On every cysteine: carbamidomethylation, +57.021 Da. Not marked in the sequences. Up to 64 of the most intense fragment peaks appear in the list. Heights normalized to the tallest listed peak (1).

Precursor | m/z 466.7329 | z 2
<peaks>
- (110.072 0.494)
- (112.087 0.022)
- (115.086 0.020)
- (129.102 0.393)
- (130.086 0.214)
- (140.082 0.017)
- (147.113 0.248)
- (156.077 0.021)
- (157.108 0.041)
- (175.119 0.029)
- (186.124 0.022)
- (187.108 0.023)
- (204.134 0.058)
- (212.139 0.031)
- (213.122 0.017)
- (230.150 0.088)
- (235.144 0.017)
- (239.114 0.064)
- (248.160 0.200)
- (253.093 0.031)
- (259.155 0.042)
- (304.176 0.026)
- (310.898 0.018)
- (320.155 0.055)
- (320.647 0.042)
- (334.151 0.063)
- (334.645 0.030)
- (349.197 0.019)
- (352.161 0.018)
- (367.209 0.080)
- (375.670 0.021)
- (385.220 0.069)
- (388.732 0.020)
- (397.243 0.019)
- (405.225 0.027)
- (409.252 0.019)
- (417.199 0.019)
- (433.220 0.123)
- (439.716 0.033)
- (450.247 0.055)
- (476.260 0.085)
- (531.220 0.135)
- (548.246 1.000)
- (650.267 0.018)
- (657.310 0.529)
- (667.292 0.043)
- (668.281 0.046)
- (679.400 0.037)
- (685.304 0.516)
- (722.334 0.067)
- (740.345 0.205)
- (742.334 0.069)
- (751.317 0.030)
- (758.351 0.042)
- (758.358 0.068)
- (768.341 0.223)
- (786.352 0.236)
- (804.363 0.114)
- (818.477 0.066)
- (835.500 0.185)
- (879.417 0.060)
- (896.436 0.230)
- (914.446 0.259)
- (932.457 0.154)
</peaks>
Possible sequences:
1) RFEDHTK | 98%
Modifications: none
Intensity explained: 71%
Bonds covered: 5 of 6
Protein: Small ribosomal subunit protein RACK1 (LOC118272196, A0A2H1WAA4)
Protein positions: 100-106
Order taken from the database: R1-F2
Explained peaks: 548.246: b4; 657.310: a5; 685.304: b5; 110.072: immonium H; 129.102: y1-H2O; 147.113: y1; 786.352: b6; 768.341: b6-H2O; 130.086: y1-NH3; 248.160: y2; 932.457: prec; 531.220: b4-NH3; 433.220: b3; 230.150: y2-H2O; 367.209: y3-H2O; 385.220: y3; 758.358: a6; 239.114: internal HT; 334.151: b5-H2O++; 668.281: b5-NH3; 667.292: b5-H2O; 758.351: y6-H2O; 253.093: internal DH; 334.645: b5-NH3++; 405.225: a3; 304.176: b2; 112.087: immonium R-NH3

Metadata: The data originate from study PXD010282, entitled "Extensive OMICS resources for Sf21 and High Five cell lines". Species in the dataset: Spodoptera frugiperda and Trichoplusia ni. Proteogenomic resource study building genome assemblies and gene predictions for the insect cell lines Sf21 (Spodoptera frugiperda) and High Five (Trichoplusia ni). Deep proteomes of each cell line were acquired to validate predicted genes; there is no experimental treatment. Conditions of this sample: strain: Sf21; material: cells; extract: tryptic peptides, high pH reversed-phase prefractionated; method: MaxQuant Andromeda peak list, HCD FTMS. The digestion used trypsin. The peak lists were processed by MaxQuant, which moves fragments of known charge to their 1+ m/z.